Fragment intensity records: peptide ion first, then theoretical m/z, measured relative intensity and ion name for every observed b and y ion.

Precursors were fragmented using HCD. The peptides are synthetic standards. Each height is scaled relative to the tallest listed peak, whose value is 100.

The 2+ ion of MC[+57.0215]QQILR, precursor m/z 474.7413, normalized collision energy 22
657.4042	100.00 y5
409.2211	52.98 y6²⁺
292.0784	52.00 b2
817.4349	40.99 y6
529.3456	26.00 y4
288.2030	17.00 y2
175.1190	16.00 y1
401.2871	13.00 y3
420.1370	7.00 b3
548.1956	7.00 b4
661.2796	7.00 b5
774.3637	5.00 b6
329.2057	2.00 y5²⁺

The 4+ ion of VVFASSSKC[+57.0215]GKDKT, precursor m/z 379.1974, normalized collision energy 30
549.2664	100.00 y10²⁺
584.7850	83.98 y11²⁺
505.7504	30.00 y9²⁺
708.3345	28.00 y6
658.3192	25.00 y12²⁺
199.1441	22.00 b2
462.2344	18.99 y8²⁺
248.1605	18.01 y2
548.3038	14.00 y5
120.0655	11.00 y1
363.1874	9.00 y3
923.4615	9.00 y8
418.7184	8.00 y7²⁺
836.4294	8.00 y7
390.1924	6.00 y11³⁺
1010.4935	6.00 y9
366.5134	5.00 y10³⁺
439.2152	5.00 y12³⁺
1097.5255	4.00 y10
491.2824	3.00 y4
337.5027	2.00 y9³⁺
346.2125	2.00 b3
354.6709	2.00 y6²⁺
512.2501	2.00 b10²⁺

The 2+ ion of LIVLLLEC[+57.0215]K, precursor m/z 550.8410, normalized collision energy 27
874.5067	100.00 y7
227.1754	72.02 b2
775.4382	46.00 y6
662.3542	42.99 y5
326.2438	33.01 b3
549.2701	27.00 y4
307.1435	15.00 y2
439.3279	13.00 b4
436.1860	12.00 y3
552.4119	6.00 b5
437.7570	5.00 y7²⁺
987.5907	5.00 y8
147.1128	2.00 y1

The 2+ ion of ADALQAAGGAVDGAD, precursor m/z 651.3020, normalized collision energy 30
258.1085	100.00 b3
205.0819	75.00 y2
826.4053	74.02 b10
371.1925	68.99 b4
134.0448	64.01 y1
570.2882	52.00 b6
377.1303	45.00 y4
499.2511	43.99 b5
641.3253	43.99 b7
262.1034	32.01 y3
661.2787	30.00 y8
755.3682	29.00 b9
476.1987	28.00 y5
187.0713	24.00 b2
732.3159	22.00 y9
803.3530	18.99 y10
1097.5222	14.00 b13
1040.5007	12.00 b12

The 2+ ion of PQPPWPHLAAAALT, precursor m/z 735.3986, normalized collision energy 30
226.1186	100.00 b2
1244.6786	36.01 y12
619.3275	15.00 b12²⁺
583.8089	14.00 b11²⁺
233.1496	11.00 y2
548.2903	9.00 b10²⁺
1237.6477	7.00 b12
120.0655	6.00 y1
512.7718	6.00 b9²⁺
864.4938	6.00 y9
622.8430	5.00 y12²⁺
606.3035	4.00 b5
420.7112	3.00 b7²⁺
477.2532	3.00 b8²⁺
675.8695	3.00 b13²⁺
1147.6259	3.00 y11
1166.6106	3.00 b11
517.2980	2.00 y6
840.4152	2.00 b7
953.4992	2.00 b8
323.1714	1.00 b3
420.2242	1.00 b4
767.4410	1.00 y8
1024.5363	1.00 b9
1050.5731	1.00 y10
1095.5735	1.00 b10

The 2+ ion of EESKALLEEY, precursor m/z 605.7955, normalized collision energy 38
182.0812	100.00 y1
259.0925	16.00 b2
545.2566	11.00 b5
658.3406	11.00 b6
771.4247	5.00 b7
311.1237	3.00 y2
474.2195	3.00 b4
900.4673	3.00 b8
346.1245	2.00 b3
865.4666	2.00 y7
952.4986	2.00 y8